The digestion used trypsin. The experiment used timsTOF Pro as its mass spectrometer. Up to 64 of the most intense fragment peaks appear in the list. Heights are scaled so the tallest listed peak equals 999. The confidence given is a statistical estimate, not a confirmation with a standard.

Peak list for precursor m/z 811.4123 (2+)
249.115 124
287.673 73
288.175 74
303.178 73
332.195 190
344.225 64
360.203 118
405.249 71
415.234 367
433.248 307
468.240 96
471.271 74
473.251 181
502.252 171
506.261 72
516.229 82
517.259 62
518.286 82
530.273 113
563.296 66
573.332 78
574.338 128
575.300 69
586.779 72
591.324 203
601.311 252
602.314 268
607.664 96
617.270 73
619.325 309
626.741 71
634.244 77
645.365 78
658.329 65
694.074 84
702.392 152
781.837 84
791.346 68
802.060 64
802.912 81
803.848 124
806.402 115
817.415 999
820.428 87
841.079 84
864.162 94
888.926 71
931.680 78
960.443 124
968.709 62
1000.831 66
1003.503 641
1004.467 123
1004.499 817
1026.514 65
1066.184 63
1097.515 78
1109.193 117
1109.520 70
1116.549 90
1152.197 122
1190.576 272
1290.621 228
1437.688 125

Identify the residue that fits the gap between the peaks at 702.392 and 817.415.
That is a gap of 115.023, so it matches asparagine (N) with deamidation (residue mass 115.027).

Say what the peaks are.
303.178: y2 +QR | 360.203: y3 +G | 574.338: y5 +TL | 645.365: y6 +A | 702.392: y7 +G | 817.415: y8 +N[Deamidated] | 1003.503: y9 +W | 502.252: y9^2+ | 1290.621: y11 +TW | 1437.688: y12 +F | 332.195: b3 +AIF | 433.248: b4 +T | 619.325: b5 +W | 586.779: y10-17^2+ | 415.234: b4-18 | 601.311: b5-18 | 960.443: b8-17 | 405.249: a4 | 802.912: parent-17^2+

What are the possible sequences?
AIFTWWN[Deamidated]GATLGQR
Reliability: 99%

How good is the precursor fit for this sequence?
With a calculated m/z of 811.4097, the error comes to +3.2 ppm.

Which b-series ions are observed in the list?
b3, b4 and b5.